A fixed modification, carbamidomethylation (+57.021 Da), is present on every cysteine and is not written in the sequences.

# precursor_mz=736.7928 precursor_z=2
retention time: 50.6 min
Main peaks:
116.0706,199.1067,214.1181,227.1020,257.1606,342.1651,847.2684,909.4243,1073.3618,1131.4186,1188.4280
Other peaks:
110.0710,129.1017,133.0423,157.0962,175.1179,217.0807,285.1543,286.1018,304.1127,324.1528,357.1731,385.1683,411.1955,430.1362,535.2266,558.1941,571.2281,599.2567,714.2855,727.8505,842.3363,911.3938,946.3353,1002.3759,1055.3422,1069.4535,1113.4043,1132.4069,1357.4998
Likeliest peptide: VGGAPGCDQCEPEP - 0.99
Calculated mass: 1471.5708 Da | Precursor error: +0.2 ppm | Intensity explained: 65% | Bonds covered: 9 of 13 | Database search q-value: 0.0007 | Measured neutral mass: 1471.571 Da | Cleavage: one end was not made by the enzyme | Order taken from the database: V1-G2, P5-C7, P12-E13
What each peak is: y1 = 116.0706, y2-18 = 227.1020, b11 = 1131.4186, b3 = 214.1181, y3 = 342.1651, a4 = 257.1606, y9-18 = 1073.3618, y10 = 1188.4280, PGCD internal = 430.1362, b4 = 285.1543, PGCDQ internal = 558.1941, b9 = 842.3363, b13 = 1357.4998, y3-18 = 324.1528, imm(C(cam)) = 133.0423, a2 = 129.1017, b7 = 599.2567, b2 = 157.0962, b11-18 = 1113.4043, b10 = 1002.3759, b8 = 714.2855

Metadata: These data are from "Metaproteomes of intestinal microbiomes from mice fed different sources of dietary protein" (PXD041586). The sample: strain: C57BL/6J; material: feces; treatment: 20% casein protein diet. Cleavage enzyme: trypsin. Mass spectrometer: Q Exactive HF. Fragmentation method: HCD.